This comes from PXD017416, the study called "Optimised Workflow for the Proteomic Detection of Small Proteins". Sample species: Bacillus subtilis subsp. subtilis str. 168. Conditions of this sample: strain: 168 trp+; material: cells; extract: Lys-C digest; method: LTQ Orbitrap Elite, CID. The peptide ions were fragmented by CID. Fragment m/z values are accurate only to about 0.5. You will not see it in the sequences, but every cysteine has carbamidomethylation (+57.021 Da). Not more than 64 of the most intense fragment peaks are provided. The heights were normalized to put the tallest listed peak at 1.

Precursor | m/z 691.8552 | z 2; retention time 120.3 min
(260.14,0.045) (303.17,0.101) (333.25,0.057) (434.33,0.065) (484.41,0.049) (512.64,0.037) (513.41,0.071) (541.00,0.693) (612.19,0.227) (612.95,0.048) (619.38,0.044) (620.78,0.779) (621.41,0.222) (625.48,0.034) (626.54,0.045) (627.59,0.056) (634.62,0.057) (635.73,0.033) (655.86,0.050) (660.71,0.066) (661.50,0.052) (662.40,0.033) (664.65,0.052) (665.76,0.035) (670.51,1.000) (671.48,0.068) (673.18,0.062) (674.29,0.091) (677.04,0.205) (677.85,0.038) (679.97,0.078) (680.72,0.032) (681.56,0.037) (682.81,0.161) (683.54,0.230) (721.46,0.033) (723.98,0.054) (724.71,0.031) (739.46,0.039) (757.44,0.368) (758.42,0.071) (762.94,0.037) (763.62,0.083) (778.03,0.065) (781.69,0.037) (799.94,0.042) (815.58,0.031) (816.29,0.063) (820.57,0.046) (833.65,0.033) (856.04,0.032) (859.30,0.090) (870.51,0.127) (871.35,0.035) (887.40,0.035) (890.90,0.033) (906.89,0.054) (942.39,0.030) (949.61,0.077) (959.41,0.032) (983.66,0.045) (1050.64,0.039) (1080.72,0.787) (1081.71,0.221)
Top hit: [Carbamyl]-VCPLIHWTWK - 85%
PTMs: carbamylation on the N-terminus
Chemical formula: C66H95N17O14S
Matched intensity: 54%
Protein's organism: Bacillus subtilis
What each peak is:
(260.14,0.045)[n/a] (303.17,0.101)[b2+] (333.25,0.057)[y2+] (434.33,0.065)[y3+] (484.41,0.049)[n/a] (512.64,0.037)[n/a] (513.41,0.071)[b4+] (541.00,0.693)[y8++] (612.19,0.227)[y9-H2O++] (612.95,0.048)[n/a] (619.38,0.044)[n/a] (620.78,0.779)[y9++] (621.41,0.222)[n/a] (625.48,0.034)[n/a] (626.54,0.045)[b5+] (627.59,0.056)[n/a] (634.62,0.057)[n/a] (635.73,0.033)[n/a] (655.86,0.050)[n/a] (660.71,0.066)[n/a] (661.50,0.052)[n/a] (662.40,0.033)[n/a] (664.65,0.052)[n/a] (665.76,0.035)[n/a] (670.51,1.000)[n/a] (671.48,0.068)[n/a] (673.18,0.062)[n/a] (674.29,0.091)[n/a] (677.04,0.205)[n/a] (677.85,0.038)[n/a] (679.97,0.078)[n/a] (680.72,0.032)[n/a] (681.56,0.037)[n/a] (682.81,0.161)[parent-H2O++] (683.54,0.230)[n/a] (721.46,0.033)[n/a] (723.98,0.054)[n/a] (724.71,0.031)[n/a] (739.46,0.039)[y5-H2O+] (757.44,0.368)[y5+] (758.42,0.071)[y5+ iso1] (762.94,0.037)[n/a] (763.62,0.083)[b6+] (778.03,0.065)[n/a] (781.69,0.037)[n/a] (799.94,0.042)[n/a] (815.58,0.031)[n/a] (816.29,0.063)[n/a] (820.57,0.046)[n/a] (833.65,0.033)[n/a] (856.04,0.032)[n/a] (859.30,0.090)[n/a] (870.51,0.127)[y6+] (871.35,0.035)[y6+ iso1] (887.40,0.035)[n/a] (890.90,0.033)[n/a] (906.89,0.054)[n/a] (942.39,0.030)[n/a] (949.61,0.077)[b7+] (959.41,0.032)[n/a] (983.66,0.045)[y7+] (1050.64,0.039)[b8+] (1080.72,0.787)[y8+] (1081.71,0.221)[y8+ iso1]